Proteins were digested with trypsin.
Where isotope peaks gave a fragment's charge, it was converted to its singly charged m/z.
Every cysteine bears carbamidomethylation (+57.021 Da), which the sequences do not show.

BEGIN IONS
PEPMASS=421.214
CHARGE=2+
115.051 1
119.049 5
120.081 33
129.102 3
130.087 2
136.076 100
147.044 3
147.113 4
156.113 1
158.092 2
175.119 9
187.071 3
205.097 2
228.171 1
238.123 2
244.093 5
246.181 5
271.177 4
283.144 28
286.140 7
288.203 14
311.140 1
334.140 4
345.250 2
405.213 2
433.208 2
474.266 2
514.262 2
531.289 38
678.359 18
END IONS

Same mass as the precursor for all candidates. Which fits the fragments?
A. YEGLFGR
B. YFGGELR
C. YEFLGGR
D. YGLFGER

Option B. b and y ions that find a matching peak: 2 for A, 6 for B, 2 for C and 2 for D.

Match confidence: 98%
Fragment assignments:
- 175.12: y1+
- 288.20: y2+
- 474.27: y4+
- 531.29: y5+
- 678.36: y6+
- 311.14: b2+
- 158.09: y1-NH3+
- 271.18: y2-NH3+
- 514.26: y5-NH3+
- 283.14: a2+
- 115.05: internal GG
- 187.07: internal GE
- 205.10: internal FG
- 244.09: internal GGE
- 120.08: imm F
- 136.08: imm Y